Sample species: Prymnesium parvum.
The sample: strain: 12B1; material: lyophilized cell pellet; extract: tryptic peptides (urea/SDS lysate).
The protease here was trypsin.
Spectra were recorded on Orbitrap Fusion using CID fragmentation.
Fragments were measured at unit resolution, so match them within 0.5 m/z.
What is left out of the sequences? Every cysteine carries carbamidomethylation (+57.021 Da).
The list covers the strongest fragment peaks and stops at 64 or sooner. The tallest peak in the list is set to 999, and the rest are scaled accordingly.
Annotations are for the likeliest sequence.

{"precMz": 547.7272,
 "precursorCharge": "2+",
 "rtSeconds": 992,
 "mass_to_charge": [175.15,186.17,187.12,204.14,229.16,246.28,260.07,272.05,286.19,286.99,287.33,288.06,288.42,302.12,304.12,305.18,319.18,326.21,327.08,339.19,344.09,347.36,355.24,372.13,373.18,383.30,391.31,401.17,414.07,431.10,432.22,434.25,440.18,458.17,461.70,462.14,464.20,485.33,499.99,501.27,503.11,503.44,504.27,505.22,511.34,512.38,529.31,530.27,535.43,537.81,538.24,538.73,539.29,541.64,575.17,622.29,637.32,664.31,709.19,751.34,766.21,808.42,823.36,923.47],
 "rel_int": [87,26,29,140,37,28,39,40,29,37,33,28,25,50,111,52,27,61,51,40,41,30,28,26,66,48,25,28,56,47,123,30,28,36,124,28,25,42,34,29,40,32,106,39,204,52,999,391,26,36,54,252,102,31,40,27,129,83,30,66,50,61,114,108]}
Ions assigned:
175.15,y1
286.19,y2-H2O
304.12,y2
344.09,b4
414.07,b5-NH3
431.10,b5
504.27,y4
505.22,y4 M+1
538.73,precursor-H2O(2+)
664.31,y5
751.34,y6
808.42,y7
923.47,y8
Top candidate: GNDGSCSLER (confident, 99%)
Modified residues: only the fixed ones
Elemental formula: C40H67N15O19S
Theoretical neutral mass: 1093.4458 Da
Mass error: -5.5 ppm
Matched intensity: 22%
Cleavages seen: 7 of 9
Taxon: Prymnesium parvum
Neutral mass: 1093.440 Da
Order not fixed by the main ion series: G1-N2, S7-L8